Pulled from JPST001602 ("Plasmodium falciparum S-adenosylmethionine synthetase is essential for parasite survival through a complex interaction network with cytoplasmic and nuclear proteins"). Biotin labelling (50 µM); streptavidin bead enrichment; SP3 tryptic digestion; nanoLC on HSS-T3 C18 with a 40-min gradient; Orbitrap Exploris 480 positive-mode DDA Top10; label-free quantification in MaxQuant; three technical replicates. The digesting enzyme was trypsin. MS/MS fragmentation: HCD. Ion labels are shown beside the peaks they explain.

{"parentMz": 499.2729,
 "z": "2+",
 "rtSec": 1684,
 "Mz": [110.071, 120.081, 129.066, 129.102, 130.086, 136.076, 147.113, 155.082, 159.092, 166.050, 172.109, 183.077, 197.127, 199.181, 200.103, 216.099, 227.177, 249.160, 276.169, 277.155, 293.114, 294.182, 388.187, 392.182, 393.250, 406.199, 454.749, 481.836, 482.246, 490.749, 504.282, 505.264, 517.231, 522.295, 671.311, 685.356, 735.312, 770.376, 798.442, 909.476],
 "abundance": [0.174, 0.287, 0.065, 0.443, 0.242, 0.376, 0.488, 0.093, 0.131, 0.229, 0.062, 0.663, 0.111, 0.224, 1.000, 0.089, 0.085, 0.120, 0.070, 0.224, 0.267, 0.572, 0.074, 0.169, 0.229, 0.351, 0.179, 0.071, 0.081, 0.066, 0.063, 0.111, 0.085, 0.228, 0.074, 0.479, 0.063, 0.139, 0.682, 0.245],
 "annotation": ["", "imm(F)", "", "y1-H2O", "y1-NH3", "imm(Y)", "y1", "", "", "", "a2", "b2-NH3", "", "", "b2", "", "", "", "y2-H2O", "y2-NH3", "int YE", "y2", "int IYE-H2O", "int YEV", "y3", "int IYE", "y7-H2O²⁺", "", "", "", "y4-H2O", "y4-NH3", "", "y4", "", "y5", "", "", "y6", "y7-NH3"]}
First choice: AQIYEVFK (99%)
Modified residues: none
Calculated mass: 996.5280 Da
Error: +3.2 ppm
Explained intensity: 80%
Precursor neutral mass: 996.531 Da
Stretches of unproven order: A1-Q2